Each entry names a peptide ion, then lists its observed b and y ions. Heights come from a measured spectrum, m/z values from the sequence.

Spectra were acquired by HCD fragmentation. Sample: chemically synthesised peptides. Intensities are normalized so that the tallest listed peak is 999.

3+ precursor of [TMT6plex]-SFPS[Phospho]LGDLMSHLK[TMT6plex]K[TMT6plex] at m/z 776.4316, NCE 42
317.20 999 b1
376.28 619 y1
423.81 150 y3^2
464.27 919 b2
492.34 310 y4^2
535.86 260 y5^2
601.38 140 y6^2
657.92 400 y7^2
715.43 110 y8^2
733.53 350 y2
743.94 90 y9^2
800.49 140 y10^2
846.62 320 y3
983.68 80 y4
1070.71 110 y5

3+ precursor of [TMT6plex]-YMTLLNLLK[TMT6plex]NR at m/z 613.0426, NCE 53
175.12 599 y1
289.16 150 y2
380.26 20 y4^2
393.23 999 b1
436.80 20 y5^2
524.27 779 b2
625.32 929 b3
646.42 50 y3
738.41 400 b4
759.50 70 y4
851.49 130 b5
872.59 40 y5
965.53 90 b6
986.63 50 y6
1099.71 40 y7

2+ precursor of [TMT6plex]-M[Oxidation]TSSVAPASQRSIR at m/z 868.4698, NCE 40
175.12 999 y1
288.20 166 y2
375.24 366 y3
377.21 266 b1
531.34 133 y4
542.81 166 y10^2
586.33 333 y11^2
629.85 766 y12^2
659.39 466 y5
680.37 233 y13^2
914.52 366 y8
985.55 366 y9
1084.62 200 y10
1171.65 166 y11
1258.69 333 y12
1359.73 400 y13